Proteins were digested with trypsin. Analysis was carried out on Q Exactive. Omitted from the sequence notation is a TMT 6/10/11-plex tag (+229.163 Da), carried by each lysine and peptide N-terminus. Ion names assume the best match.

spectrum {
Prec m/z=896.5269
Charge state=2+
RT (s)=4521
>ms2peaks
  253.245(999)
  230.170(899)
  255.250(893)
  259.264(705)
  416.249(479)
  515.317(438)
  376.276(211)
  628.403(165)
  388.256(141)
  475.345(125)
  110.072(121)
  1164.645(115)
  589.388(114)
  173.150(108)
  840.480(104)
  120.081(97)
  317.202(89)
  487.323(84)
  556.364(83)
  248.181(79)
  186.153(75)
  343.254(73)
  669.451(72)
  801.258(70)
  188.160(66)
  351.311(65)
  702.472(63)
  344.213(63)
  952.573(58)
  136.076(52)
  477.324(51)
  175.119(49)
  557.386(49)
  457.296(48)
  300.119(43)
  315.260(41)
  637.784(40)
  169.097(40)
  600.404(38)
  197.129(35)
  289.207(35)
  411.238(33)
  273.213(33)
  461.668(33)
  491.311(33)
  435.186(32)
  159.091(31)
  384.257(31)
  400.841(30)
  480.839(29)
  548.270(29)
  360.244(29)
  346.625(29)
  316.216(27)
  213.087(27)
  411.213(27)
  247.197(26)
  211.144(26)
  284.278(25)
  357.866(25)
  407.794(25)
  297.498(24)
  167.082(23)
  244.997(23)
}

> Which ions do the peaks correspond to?
136.076 -> immonium Y | 159.091 -> immonium W | 230.170 -> intact tag | 300.119 -> int(PDS) | 376.276 -> y1 | 388.256 -> a1 | 416.249 -> b1 | 475.345 -> y2 | 487.323 -> a2 | 515.317 -> b2 | 589.388 -> y3 | 600.404 -> a3 | 628.403 -> b3 | 702.472 -> y4 | 840.480 -> b5 | 952.573 -> y6 | 1164.645 -> y8

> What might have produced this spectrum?
WVLPDSYLNVK - 0.99

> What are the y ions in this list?
y1, y2, y3, y4, y6 and y8.

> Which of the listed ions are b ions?
b1, b2, b3 and b5.